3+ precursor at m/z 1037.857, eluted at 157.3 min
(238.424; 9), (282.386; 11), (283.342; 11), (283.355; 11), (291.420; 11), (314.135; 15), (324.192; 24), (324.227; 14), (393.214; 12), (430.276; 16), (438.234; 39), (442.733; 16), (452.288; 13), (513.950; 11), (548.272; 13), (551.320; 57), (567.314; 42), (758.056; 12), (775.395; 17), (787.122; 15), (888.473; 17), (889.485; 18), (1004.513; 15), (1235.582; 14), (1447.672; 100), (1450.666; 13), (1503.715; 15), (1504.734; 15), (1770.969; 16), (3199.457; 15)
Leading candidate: [-17.0265]-QLVNLPLLQDPSSYIPDTMDLTEDALAR [probable, 90%]
Mods: cyclisation to pyroglutamate on the N-terminus
Calculated mass: 3110.5482 Da
Protein: 4'-phosphopantetheine phosphatase (pank4, A0A8C4IEZ1)
Protein positions: 416-443
Precursor neutral mass: 3110.549 Da
Order not shown by the fragments: Q1-V3, P6-I15, P16-D17, T18-D20, T22-D24, A25-R28
Peak identities:
mz,ion
1447.67,y13
551.32,b5
567.31,int. PLLQD
438.23,b4
324.19,b3
775.40,y7
888.47,y8
430.28,y4
314.14,int. PDT
1235.58,y11
324.23,int. LPL
452.29,int. PLLQ
548.27,int. PSSYI

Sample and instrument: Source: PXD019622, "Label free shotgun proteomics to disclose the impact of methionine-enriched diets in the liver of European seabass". Taxonomy: Dicentrarchus labrax. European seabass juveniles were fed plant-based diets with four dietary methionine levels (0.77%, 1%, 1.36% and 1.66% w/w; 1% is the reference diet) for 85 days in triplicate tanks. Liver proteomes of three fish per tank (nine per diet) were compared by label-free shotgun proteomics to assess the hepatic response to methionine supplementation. Recorded for this sample: material: liver; time: 85 days of feeding. Protease: trypsin. Instrument = Q Exactive.